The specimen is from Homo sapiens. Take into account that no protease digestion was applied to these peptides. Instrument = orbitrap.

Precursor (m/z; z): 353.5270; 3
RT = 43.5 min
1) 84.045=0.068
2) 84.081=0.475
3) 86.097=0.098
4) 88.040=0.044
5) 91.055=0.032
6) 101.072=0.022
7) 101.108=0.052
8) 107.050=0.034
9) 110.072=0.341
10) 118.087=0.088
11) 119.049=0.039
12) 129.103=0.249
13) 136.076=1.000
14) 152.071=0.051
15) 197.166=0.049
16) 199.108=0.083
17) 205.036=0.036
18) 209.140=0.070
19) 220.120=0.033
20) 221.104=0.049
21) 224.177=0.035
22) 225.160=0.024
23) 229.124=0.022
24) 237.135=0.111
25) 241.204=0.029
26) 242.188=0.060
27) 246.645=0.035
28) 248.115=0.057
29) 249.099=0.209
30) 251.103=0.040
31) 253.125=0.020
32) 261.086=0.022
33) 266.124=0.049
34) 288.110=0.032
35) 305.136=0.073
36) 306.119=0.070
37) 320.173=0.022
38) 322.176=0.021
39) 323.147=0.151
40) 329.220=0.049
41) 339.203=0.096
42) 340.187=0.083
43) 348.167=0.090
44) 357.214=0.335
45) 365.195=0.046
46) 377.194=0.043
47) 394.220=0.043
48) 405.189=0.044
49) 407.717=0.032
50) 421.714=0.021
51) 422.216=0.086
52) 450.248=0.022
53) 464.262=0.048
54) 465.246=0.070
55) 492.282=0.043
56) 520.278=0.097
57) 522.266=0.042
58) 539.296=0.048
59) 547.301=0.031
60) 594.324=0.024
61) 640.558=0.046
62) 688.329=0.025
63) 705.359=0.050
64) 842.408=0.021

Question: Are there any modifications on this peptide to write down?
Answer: No modifications to list.

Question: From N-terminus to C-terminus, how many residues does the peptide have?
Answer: Residues: 9.

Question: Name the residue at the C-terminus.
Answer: V (valine).

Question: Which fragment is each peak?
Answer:
  118.087 y1+ +V
  539.296 y5+
  242.188 b2+ +KL
  357.214 b3+ +D
  520.278 b4+ +Y
  705.359 b6+ +GQ
  421.714 b7++ +H
  464.262 y4-H2O+
  465.246 y4-NH3+
  522.266 y5-NH3+
  224.177 b2-H2O+
  225.160 b2-NH3+
  339.203 b3-H2O+
  340.187 b3-NH3+
  688.329 b6-NH3+
  101.108 a1+
  329.220 a3+
  492.282 a4+
  209.140 int HV-CO
  237.135 int HV
  266.124 int QH
  323.147 int GQH
  365.195 int QHV
  422.216 int GQHV
  84.045 imm(Q-NH3)
  84.081 imm(K-NH3)
  86.097 imm(L/I)
  88.040 imm(D)
  101.072 imm(Q)
  110.072 imm(H)
  136.076 imm(Y)

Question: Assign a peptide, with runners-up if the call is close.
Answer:
#1 KLDYGQHVV (0.99)

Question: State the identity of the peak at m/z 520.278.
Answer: That peak, m/z 520.278, is b4+: the first 4 residues (KLDY), charge 1+.

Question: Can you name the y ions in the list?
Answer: y1 and y5.

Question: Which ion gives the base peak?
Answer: Assignment for m/z 136.076: imm(Y), i.e. the immonium ion of tyrosine.